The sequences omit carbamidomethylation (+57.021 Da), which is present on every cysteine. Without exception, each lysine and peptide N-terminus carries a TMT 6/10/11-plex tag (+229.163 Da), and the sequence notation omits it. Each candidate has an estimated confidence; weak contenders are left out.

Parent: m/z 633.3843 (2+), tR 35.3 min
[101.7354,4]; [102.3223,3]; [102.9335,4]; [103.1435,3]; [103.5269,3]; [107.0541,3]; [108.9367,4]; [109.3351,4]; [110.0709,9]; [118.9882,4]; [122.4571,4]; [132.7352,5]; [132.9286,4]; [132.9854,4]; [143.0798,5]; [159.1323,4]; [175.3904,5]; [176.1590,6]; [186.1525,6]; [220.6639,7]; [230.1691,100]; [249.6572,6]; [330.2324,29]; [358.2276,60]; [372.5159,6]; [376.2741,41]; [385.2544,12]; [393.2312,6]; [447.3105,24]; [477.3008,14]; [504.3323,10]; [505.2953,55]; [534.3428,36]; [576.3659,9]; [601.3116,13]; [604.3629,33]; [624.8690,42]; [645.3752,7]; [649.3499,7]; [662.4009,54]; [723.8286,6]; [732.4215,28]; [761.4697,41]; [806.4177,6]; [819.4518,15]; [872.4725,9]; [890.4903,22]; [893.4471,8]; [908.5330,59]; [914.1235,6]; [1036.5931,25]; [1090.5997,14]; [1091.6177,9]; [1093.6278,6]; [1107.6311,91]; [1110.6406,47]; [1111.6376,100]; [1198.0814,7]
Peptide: QFVQSAK
Posterior probability: 0.99
Mods: only the fixed ones
Mass error: -0.4 ppm
Intensity explained: 59%
Bonds covered: 6 of 6
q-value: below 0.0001
From protein: Talin 1 (TLN1, A0ABI7X3Y4)
Residues: 1541-1547
Organism: Felis catus
Observed mass: 1264.754 Da
Order taken from the database: none
Fragment annotation: 230.1691 (cleaved tag), 330.2324 (a1+), 358.2276 (b1+), 376.2741 (y1+), 447.3105 (y2+), 477.3008 (a2+), 505.2953 (b2+), 534.3428 (y3+), 576.3659 (a3+), 604.3629 (b3+), 624.8690 (p-NH3++), 645.3752 (y4-NH3+), 662.4009 (y4+), 732.4215 (b4+), 761.4697 (y5+), 819.4518 (b5+), 872.4725 (b6-H2O+), 890.4903 (b6+), 908.5330 (y6+)

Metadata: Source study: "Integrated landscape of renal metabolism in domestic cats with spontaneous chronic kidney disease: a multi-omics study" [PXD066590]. Sample source (organism): Felis catus. Conditions of this sample: material: kidney cortex. The peptides come from proteins digested with trypsin. The spectra were recorded on Orbitrap Fusion Lumos.